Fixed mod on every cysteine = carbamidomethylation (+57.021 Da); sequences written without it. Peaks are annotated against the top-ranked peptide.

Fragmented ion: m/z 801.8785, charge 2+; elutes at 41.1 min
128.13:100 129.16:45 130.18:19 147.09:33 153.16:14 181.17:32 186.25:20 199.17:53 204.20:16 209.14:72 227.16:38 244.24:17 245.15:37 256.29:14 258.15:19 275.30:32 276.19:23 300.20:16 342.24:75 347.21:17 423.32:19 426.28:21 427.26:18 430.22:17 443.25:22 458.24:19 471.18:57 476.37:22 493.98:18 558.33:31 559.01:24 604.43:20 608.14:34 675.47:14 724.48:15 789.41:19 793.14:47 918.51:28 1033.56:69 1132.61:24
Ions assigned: 128.13: a(1)+, 342.24: b(3)+, 209.14: b(2)-H2O+, 1033.56: y(9)+, 471.18: b(4)+, 199.17: a(2)+, 793.14: precursor-H2O++, 227.16: b(2)+, 147.09: y(1)+, 918.51: y(8)+, 1132.61: y(10)+, 276.19: y(2)+, 443.25: a(4)+, 476.37: y(4)+, 604.43: y(5)+, 789.41: y(7)+, 258.15: y(2)-H2O+, 458.24: y(4)-H2O+, 347.21: y(3)+, 724.48: y(13)++, 675.47: y(6)+
What it could be: {"[Acetyl]-LADEVDENAKEAEK": 0.90}
Modified residues: acetylation on the N-terminus; Monoisotopic mass: 1601.7421 Da; Precursor mass error: +0.2 ppm; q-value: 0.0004; Order taken from the database: none

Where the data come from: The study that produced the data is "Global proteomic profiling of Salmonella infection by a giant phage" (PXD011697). Sample conditions: organism: Salmonella enterica serovar Typhimurium; material: cells; medium: M9CA medium with glucose. Proteolysis was carried out with trypsin. What were the spectra measured on? Orbitrap Fusion Lumos. Low-resolution MS/MS; allow 0.5 m/z on fragment masses.